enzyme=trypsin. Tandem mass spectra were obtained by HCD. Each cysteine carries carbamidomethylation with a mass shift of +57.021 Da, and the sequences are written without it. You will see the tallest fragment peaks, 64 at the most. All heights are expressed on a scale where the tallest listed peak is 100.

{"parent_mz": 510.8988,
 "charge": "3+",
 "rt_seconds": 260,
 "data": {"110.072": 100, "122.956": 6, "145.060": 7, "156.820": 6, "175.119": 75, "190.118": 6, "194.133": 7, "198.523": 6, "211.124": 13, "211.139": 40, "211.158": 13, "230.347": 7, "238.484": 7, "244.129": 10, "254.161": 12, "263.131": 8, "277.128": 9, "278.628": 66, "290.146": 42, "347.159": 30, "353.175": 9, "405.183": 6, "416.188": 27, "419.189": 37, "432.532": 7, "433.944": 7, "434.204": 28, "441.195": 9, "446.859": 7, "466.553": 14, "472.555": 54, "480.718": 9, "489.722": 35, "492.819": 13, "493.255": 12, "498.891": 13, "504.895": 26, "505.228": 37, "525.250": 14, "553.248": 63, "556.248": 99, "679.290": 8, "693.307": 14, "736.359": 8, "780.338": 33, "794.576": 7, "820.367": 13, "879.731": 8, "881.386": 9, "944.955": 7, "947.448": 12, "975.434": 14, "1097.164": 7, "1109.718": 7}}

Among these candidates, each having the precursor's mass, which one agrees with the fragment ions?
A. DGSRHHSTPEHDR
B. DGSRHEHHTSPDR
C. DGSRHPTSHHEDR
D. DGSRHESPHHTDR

Best fit: C
b and y ion matches: 9 for A, 6 for B, 15 for C and 6 for D.

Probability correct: 0.99
Peaks accounted for: 175.119 (y1), 290.146 (y2), 419.189 (y3), 556.248 (y4), 278.628 (y4++), 693.307 (y5), 347.159 (y5++), 780.338 (y6), 881.386 (y7), 441.195 (y7++), 489.722 (y8++), 472.555 (y12+++), 416.188 (b4), 553.248 (b5), 277.128 (b5++), 975.434 (b9), 480.718 (y8-H2O++), 820.367 (b8-H2O), 145.060 (a2), 525.250 (a5), 947.448 (a9), 504.895 (parent-H2O+++), 505.228 (parent-NH3+++), 110.072 (imm. H)